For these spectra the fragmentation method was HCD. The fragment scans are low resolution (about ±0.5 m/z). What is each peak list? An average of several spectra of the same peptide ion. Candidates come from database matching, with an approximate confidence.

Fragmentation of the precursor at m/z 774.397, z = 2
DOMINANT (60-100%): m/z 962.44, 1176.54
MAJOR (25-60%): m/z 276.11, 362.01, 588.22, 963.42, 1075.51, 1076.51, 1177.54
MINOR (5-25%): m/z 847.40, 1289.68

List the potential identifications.
EEITIDDMLIVEK (secure, 99%)

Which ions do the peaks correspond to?
y2 276.11 | y7 847.40 | y8 962.44 | y8 13C 963.42 | y9 1075.51 | y9 13C 1076.51 | y10 1176.54 | y10 13C 1177.54 | y11 1289.68

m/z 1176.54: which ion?
The peak at m/z 1176.54 belongs to y10, i.e. the last 10 residues (TIDDMLIVEK), charge 1+.